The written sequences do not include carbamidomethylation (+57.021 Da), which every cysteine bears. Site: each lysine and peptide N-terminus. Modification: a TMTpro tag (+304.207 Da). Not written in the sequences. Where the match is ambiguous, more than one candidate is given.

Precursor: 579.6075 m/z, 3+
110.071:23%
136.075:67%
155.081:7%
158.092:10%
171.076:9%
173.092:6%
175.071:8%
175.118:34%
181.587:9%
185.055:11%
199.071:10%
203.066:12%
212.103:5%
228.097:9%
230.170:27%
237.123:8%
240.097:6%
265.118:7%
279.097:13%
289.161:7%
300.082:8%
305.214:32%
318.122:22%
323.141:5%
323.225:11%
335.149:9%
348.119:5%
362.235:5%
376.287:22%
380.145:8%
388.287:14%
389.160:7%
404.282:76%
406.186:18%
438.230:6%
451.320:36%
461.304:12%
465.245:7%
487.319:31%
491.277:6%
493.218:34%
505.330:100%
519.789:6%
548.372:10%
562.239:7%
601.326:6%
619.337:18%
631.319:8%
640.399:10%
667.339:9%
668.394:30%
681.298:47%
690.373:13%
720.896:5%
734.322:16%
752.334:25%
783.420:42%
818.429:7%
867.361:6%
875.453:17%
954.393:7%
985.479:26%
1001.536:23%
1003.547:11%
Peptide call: VTYDSDATSSACR
Confidence: 99%
Modifications: only the fixed ones
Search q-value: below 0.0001
Protein match: Leptin receptor gene-related protein (Leprot, O89013)
Marked peaks: y1 = 175.118, y2 = 335.149, y3 = 406.186, y4 = 493.218, y6 = 681.298, y7 = 752.334, y8 = 867.361, y9 = 954.393, b1 = 404.282, b2 = 505.330, b3 = 668.394, b4 = 783.420, b6 = 985.479, y1-NH3 = 158.092, y2-NH3 = 318.122, y3-NH3 = 389.160, y5-H2O = 562.239, y7-H2O = 734.322, b2-H2O = 487.319, a1 = 376.287, a3 = 640.399, AT-H2O internal = 155.081, AT internal = 173.092, SS internal = 175.071, DS-H2O internal = 185.055, DS internal = 203.066, TY-CO internal = 237.123, TY internal = 265.118, YD internal = 279.097, TYD internal = 380.145, immonium Y = 136.075, intact tag = 305.214

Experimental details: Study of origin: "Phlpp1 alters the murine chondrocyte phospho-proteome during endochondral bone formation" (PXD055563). Species sampled: Mus musculus. The sample was digested using trypsin. Data were collected on Orbitrap Fusion Lumos.